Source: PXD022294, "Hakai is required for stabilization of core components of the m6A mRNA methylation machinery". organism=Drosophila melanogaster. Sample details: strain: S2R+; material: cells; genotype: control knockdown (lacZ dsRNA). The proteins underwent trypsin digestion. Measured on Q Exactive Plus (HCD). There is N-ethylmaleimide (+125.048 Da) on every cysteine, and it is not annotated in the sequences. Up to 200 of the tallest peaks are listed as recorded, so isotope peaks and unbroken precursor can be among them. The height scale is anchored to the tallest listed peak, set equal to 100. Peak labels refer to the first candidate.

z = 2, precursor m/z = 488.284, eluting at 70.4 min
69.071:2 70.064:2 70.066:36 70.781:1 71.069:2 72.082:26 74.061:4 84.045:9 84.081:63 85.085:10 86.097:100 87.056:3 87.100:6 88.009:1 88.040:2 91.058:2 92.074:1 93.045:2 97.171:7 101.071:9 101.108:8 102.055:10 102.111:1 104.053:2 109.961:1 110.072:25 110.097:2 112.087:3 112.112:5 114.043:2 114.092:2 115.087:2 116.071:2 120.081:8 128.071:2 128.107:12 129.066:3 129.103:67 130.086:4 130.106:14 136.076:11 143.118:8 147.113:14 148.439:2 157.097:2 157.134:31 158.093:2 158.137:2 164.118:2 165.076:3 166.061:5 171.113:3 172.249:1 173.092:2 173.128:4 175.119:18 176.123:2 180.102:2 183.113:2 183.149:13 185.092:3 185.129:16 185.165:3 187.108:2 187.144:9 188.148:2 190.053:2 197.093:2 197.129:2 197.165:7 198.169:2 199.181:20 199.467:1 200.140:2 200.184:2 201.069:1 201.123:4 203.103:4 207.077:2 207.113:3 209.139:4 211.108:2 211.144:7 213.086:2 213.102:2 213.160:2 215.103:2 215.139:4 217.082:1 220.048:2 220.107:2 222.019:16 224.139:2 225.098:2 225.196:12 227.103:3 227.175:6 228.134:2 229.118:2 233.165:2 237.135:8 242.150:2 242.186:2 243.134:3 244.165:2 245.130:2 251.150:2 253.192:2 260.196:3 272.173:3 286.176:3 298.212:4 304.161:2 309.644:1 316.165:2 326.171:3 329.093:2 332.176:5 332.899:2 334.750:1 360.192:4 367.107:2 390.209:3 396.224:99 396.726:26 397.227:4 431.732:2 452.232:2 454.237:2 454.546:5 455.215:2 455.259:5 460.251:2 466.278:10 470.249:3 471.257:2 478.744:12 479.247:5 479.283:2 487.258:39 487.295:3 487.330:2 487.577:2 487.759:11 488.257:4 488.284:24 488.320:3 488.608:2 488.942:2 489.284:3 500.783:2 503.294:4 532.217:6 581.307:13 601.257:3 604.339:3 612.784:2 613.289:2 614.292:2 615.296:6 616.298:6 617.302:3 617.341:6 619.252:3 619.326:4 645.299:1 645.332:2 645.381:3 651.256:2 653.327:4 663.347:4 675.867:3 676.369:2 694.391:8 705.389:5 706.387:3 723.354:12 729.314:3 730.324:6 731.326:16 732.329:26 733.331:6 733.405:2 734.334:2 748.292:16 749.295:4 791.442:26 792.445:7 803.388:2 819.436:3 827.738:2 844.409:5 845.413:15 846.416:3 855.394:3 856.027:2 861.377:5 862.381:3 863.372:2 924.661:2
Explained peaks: Imm-P (70.066), Imm-P 13C (71.069), Imm-K-NH3 (84.081), Imm-K-NH3 13C (85.085), Imm-L/I (86.097), Imm-L/I 13C (87.100), Imm-D (88.040), Imm-K (101.108), Imm-K 13C (102.111), Imm-R-NH3 (112.087), y1-H2O (129.103), y1-NH3 (130.086), y1-H2O 13C (130.106), Imm-Y (136.076), y1 (147.113), a2 (157.134), a2 13C (158.137), b2 (185.129), internal PID (326.171), y6^2 (396.224), y6^2 13C (396.726), y6^2 13C2 (397.227), y3 (466.278), parent-H2O^2 (479.283), parent^2 (488.284), y4 (581.307), internal PIDYR (645.332), y5 (694.391), y6 (791.442), y6 13C (792.445)
Possible sequences:
1. ALPIDYRK, very likely, 95%
Elemental formula: C45H74N12O12
Calculated monoisotopic mass: 974.5549 Da
Share of listed intensity explained: 45%
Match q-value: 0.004
Observed mass: 974.553 Da
Order not fixed by the main ion series: A1-L2, Y6-R7